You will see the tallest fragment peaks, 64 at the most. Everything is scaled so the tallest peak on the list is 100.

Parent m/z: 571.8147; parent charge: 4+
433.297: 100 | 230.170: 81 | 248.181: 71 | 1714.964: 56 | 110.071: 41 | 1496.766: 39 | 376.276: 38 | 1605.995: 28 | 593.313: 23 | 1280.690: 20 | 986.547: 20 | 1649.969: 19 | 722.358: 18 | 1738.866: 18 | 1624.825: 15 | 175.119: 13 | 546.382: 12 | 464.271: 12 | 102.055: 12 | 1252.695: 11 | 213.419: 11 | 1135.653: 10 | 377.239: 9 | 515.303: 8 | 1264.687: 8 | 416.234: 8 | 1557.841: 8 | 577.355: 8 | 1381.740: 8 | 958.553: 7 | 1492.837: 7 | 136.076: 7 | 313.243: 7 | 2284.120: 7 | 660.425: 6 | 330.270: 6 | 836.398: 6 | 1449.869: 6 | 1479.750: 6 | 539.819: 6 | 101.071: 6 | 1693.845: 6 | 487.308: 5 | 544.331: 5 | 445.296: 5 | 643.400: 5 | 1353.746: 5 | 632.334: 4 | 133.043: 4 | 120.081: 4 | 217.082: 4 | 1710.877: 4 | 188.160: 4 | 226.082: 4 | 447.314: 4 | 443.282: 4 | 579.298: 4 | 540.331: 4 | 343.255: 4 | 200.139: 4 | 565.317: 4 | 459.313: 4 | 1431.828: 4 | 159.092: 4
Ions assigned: 101.071 imm(Q) | 102.055 imm(E) | 120.081 imm(F) | 217.082 int SE | 230.170 whole tag | 376.276 y1 | 377.239 b1 | 433.297 y2 | 445.296 int SK(+229.16) | 459.313 int K(+229.16)T | 464.271 b2 | 546.382 y3 | 565.317 a3 | 593.313 b3 | 632.334 b7-NH3^2 | 643.400 y4-NH3 | 660.425 y4 | 722.358 b4 | 836.398 b5 | 986.547 y7-H2O | 1252.695 a7 | 1280.690 b7 | 1353.746 a8 | 1381.740 b8 | 1431.828 y9-NH3 | 1479.750 b9-NH3 | 1496.766 b9 | 1624.825 b10 | 1710.877 a11 | 1738.866 b11
Matches:
  (+229.16)-FSEENSK(+229.16)TDQNLGK(+229.16) (prob. 0.99)
Modified residues: a TMT 6/10/11-plex tag on the N-terminus, a TMT 6/10/11-plex tag on K7 and a TMT 6/10/11-plex tag on K14
Chemical formula: C90[13C]12H165N22[15N]3O33
Calculated monoisotopic mass: 2283.2315 Da
Bonds covered: 12 of 13
Taxon: Homo sapiens
Stretches of unproven order: S6-K7

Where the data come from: The sample material stems from Homo sapiens. Sample details: material: esophageal biopsy; multiplexed: Barrett's esophagus, paired adjacent normal and non-Barrett's control biopsies. Digestion of the proteins employed trypsin. Mass spectrometer used: Q Exactive HF-X. Note that fragments of known charge are reported as if singly charged.